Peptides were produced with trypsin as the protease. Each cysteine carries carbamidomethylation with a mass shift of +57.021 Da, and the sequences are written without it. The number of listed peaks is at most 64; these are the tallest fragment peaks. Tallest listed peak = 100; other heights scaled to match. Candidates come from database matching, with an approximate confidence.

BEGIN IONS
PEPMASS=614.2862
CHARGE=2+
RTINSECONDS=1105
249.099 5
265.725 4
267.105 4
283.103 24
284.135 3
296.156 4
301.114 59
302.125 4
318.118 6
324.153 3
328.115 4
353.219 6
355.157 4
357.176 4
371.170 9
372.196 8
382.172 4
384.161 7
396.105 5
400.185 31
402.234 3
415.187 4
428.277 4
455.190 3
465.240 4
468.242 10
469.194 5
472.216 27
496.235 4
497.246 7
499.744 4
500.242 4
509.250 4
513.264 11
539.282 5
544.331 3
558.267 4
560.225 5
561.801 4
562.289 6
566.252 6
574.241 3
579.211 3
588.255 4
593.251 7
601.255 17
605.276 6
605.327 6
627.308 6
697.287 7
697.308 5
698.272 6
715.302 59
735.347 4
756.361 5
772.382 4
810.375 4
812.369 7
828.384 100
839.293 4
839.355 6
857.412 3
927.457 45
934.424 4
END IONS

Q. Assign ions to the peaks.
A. 267.105: y2-NH3, 283.103: b3-H2O, 284.135: y2, 301.114: b3, 357.176: internal-INE, 371.170: y3, 382.172: b4-H2O, 400.185: b4, 455.190: y4-NH3, 472.216: y4, 496.235: b5-NH3, 513.264: b5, 601.255: y5, 605.276: precursor-H2O++, 627.308: b6, 697.287: y6-H2O, 698.272: y6-NH3, 715.302: y6, 756.361: b7, 810.375: y7-H2O, 828.384: y7, 857.412: b8, 927.457: y8

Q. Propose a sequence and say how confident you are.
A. {"DGQVINETSQH": "99%"}

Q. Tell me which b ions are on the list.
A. b3, b4, b5, b6, b7 and b8.

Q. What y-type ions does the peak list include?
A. y2, y3, y4, y5, y6, y7 and y8.